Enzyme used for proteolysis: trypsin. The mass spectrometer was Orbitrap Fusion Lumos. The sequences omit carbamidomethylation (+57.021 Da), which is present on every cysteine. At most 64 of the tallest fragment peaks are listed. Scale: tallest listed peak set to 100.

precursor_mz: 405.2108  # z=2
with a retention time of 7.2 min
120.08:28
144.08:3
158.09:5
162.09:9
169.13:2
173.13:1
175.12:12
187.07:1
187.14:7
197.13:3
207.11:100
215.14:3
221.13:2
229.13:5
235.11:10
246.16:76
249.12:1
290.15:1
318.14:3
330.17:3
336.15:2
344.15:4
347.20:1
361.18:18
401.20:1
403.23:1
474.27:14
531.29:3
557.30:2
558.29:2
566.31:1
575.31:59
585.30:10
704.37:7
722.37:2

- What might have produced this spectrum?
  SFTLDAR
Est. probability: 99%
Not ruled out: none

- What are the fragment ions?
  imm(F) 120.08; y(1)-NH3 158.09; y(1) 175.12; int DA 187.07; int TL-CO 187.14; int TL-H2O 197.13; a(2) 207.11; int TL 215.14; int FT-CO 221.13; y(2)-NH3 229.13; b(2) 235.11; y(2) 246.16; int FT 249.12; b(3)-H2O 318.14; int TLD 330.17; b(3) 336.15; y(3)-NH3 344.15; y(3) 361.18; int TLDA 401.20; y(4) 474.27; y(5)-H2O 557.30; y(5)-NH3 558.29; y(5) 575.31; y(6)-H2O 704.37

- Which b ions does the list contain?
  b2 and b3.

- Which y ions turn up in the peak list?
  y1, y2, y3, y4 and y5.

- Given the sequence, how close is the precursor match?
  Against the calculated m/z of 405.2112, the error is -1.1 ppm.